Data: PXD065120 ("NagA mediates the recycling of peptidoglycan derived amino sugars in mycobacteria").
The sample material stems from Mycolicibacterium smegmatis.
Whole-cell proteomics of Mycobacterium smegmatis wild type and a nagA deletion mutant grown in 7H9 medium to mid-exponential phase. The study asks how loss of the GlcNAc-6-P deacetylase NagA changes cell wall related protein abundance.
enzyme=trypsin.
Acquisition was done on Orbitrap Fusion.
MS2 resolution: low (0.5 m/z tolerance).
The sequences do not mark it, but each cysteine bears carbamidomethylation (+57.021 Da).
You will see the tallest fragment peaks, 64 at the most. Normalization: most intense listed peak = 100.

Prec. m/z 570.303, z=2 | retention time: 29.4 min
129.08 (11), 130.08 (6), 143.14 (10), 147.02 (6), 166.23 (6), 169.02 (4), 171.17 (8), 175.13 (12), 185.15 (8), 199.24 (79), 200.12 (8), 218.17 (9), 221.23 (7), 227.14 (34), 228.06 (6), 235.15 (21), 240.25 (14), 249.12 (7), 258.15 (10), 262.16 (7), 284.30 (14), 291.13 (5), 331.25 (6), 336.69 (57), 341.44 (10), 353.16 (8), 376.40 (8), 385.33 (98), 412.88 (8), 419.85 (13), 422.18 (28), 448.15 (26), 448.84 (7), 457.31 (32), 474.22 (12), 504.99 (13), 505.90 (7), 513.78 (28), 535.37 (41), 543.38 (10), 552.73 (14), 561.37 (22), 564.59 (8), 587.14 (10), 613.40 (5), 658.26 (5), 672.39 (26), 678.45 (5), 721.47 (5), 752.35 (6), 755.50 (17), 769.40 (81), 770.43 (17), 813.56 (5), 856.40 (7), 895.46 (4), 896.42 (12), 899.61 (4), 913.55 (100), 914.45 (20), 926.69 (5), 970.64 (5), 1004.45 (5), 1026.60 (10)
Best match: LLGSPHLCSR - 0.99
Formula: C48H82N16O14S | Intensity explained: 70% | Bond coverage: 9 of 9 | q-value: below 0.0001 | Protein match: Phosphoribosylformylglycinamidine synthase subunit PurL (purL, I7GEW9) | Location: 436-445 | Species: Mycolicibacterium smegmatis | Precursor neutral mass: 1138.591 Da | Order taken from the database: none
Explained peaks:
175.13 → y1
199.24 → a2
227.14 → b2
262.16 → y2
284.30 → b3
336.69 → y5(2+)
353.16 → b4-H2O
385.33 → y6(2+)
419.85 → y7-H2O(2+)
422.18 → y3
457.31 → y8(2+)
504.99 → y9-H2O(2+)
513.78 → y9(2+)
535.37 → y4
561.37 → precursor-H2O(2+)
672.39 → y5
752.35 → y6-NH3
769.40 → y6
770.43 → y6 iso1
856.40 → y7
895.46 → y8-H2O
896.42 → y8-NH3
913.55 → y8
914.45 → y8 iso1
1026.60 → y9